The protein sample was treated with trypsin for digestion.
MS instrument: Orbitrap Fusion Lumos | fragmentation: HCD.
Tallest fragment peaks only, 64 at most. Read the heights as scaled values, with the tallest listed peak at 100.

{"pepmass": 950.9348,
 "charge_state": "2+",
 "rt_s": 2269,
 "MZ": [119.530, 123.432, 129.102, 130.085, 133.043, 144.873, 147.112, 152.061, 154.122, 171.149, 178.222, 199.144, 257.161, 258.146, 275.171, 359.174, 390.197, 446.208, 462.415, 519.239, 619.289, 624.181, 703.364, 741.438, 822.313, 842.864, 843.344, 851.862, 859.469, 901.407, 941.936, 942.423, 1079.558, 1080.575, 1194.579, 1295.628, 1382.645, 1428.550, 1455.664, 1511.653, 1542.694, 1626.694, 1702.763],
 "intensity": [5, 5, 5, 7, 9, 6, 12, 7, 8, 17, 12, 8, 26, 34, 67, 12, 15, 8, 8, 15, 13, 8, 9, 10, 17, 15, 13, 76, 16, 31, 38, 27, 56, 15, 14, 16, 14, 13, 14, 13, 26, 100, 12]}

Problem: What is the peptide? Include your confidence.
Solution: VVC[Carbamidomethyl]SC[Carbamidomethyl]TDGYRLAEDQK
Confidence: near certain
Other possibilities: none

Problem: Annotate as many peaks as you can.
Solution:
| m/z | ion |
|---|---|
| 1626.694 | b14 |
| 851.862 | y14^2 |
| 275.171 | y2 |
| 1079.558 | y9 |
| 941.936 | precursor-H2O^2 |
| 258.146 | y2-NH3 |
| 901.407 | y15^2 |
| 942.423 | precursor-NH3^2 |
| 257.161 | y2-H2O |
| 1542.694 | y13 |
| 171.149 | a2 |
| 822.313 | b7 |
| 1295.628 | y11 |
| 859.469 | y7 |
| 842.864 | y14-H2O^2 |
| 390.197 | y3 |
| 519.239 | y4 |
| 1455.664 | y12 |
| 1194.579 | y10 |
| 1382.645 | b12 |
| 843.344 | y14-NH3^2 |
| 1511.653 | b13 |
| 147.112 | y1 |
| 359.174 | b3 |
| 703.364 | y6 |
| 133.043 | imm C(cam) |
| 199.144 | b2 |
| 446.208 | b4 |
| 130.085 | y1-NH3 |
| 129.102 | y1-H2O |

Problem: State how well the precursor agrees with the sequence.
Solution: The mass error is +5.0 ppm, as the calculated m/z is 950.9300.